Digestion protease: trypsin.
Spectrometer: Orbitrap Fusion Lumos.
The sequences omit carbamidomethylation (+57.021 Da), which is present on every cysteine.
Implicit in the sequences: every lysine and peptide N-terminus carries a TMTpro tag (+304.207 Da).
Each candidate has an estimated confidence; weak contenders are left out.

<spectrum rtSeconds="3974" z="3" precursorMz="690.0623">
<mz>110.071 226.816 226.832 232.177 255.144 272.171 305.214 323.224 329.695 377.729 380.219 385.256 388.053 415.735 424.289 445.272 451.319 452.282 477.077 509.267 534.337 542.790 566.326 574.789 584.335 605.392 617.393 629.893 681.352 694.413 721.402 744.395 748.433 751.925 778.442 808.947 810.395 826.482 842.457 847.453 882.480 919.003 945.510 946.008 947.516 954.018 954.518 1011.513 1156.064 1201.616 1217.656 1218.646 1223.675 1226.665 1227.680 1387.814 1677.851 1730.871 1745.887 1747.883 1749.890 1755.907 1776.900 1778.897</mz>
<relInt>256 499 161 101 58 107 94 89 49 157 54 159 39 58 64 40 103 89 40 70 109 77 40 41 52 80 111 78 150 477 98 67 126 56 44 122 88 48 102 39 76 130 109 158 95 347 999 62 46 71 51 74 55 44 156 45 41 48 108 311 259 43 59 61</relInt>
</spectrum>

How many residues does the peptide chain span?
Peptide length = 13 residues.

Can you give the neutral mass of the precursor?
Taking the proton mass 1.00728 off the m/z and then multiplying by 3 gives 2067.165 Da.

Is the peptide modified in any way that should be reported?
Yes. To report: deamidation on N4.

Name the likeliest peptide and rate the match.
FGGN(deam)EKQALELPR (high)

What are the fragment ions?
y_2 272.171, y_3 385.256, y_7 826.482, y_8^2 629.893, y_9 1387.814, y_9^2 694.413, y_10^2 751.925, y_12^2 808.947, b_1 452.282, b_3 566.326, b_4 681.352, b_5 810.395, b_8^2 721.402, b_10^2 842.457, y_2-17 255.144, a_1 424.289, tag ion 305.214

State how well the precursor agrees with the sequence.
The deviation from the calculated m/z of 690.0609 is +2.0 ppm.

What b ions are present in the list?
b1, b3, b4, b5, b8 and b10.

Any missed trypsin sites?
Yes, 1: after K6.

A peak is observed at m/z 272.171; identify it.
m/z 272.171 is due to y_2, that is, the last 2 residues (PR), charge 1+.